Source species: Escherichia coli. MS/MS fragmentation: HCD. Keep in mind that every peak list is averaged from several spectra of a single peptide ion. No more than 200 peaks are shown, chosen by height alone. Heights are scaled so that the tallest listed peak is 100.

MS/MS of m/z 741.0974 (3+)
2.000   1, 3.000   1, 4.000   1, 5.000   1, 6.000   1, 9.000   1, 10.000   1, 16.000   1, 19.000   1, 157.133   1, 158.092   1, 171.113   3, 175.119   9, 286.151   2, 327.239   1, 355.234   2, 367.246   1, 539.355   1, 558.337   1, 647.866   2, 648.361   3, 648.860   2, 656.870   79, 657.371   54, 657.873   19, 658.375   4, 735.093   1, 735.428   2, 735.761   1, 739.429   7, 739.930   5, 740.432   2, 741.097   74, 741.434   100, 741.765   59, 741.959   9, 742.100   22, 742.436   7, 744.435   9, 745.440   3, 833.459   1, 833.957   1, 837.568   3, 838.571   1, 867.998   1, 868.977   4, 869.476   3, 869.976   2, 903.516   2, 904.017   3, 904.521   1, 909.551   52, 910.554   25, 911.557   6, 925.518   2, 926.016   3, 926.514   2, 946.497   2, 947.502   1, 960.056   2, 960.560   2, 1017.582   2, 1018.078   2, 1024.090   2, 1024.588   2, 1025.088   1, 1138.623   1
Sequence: AVALLAVRDPLRSDSVAALQR (0.99)
Modifications: none | Calculated mass: 2220.2702 Da | Species: Escherichia coli
Peaks accounted for: y1 = 175.119, y5 = 558.337, y7 = 744.435, y9 = 946.497, y12^2 = 656.870, b2 = 171.113, b4 = 355.234, b6 = 539.355, b9 = 909.551, b14^2 = 739.429, b17^2 = 867.998, b18^2 = 903.516, b19^2 = 960.056, b20^2 = 1024.090, y1-NH3 = 158.092, y2-NH3 = 286.151, y12-H2O^2 = 647.866, y12-NH3^2 = 648.361, y15-NH3^2 = 833.459, y16-NH3^2 = 868.977, y17-NH3^2 = 925.518, y19-NH3^2 = 1017.582, a4 = 327.239, parent-H2O^3 = 735.093, parent^3 = 741.097, int. PLR = 367.246, y12-NH3^2 M+1 = 648.860, y12^2 M+1 = 657.371, y12^2 M+2 = 657.873, y12^2 M+3 = 658.375, parent-H2O^3 M+1 = 735.428, parent-H2O^3 M+2 = 735.761, b14^2 M+1 = 739.930, b14^2 M+2 = 740.432, parent^3 M+1 = 741.434, parent^3 M+2 = 741.765, parent^3 M+3 = 742.100, y7 M+1 = 745.440, y15-NH3^2 M+1 = 833.957, y16-NH3^2 M+1 = 869.476, y16-NH3^2 M+2 = 869.976, b18^2 M+1 = 904.017, b18^2 M+2 = 904.521, b9 M+1 = 910.554, b9 M+2 = 911.557, y17-NH3^2 M+1 = 926.016, y17-NH3^2 M+2 = 926.514, y9 M+1 = 947.502, b19^2 M+1 = 960.560, y19-NH3^2 M+1 = 1018.078, b20^2 M+1 = 1024.588, b20^2 M+2 = 1025.088